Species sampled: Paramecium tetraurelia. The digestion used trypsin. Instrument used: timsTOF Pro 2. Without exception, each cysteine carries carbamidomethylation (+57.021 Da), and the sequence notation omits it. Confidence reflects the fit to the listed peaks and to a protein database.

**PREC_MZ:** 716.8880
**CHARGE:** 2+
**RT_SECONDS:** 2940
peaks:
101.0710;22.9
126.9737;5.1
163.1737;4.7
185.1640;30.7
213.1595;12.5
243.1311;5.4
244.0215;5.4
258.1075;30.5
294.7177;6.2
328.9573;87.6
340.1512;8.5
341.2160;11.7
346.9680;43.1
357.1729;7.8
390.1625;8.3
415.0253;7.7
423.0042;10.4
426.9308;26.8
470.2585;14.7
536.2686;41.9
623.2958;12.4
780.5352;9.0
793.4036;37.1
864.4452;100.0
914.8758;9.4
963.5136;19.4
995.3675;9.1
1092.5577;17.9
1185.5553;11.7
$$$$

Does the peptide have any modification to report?
No.

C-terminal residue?
K, lysine.

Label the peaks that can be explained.
101.07: immonium Q, 185.16: a2, 213.16: b2, 258.11: internal-QE, 341.22: b3, 357.17: internal-QEV, 390.16: internal-PYE, 470.26: b4, 536.27: y4, 623.30: y5, 793.40: y7, 864.45: y8, 963.51: y9, 1092.56: y10

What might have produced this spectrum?
#1 VIQEVAGLSPYEK (high)

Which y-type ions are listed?
y4, y5, y7, y8, y9 and y10.

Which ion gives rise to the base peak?
m/z 864.4452: y8, the last 8 residues (AGLSPYEK), charge 1+.

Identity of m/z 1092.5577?
The peak at m/z 1092.5577 comes from y10, that is, the last 10 residues (EVAGLSPYEK), charge 1+.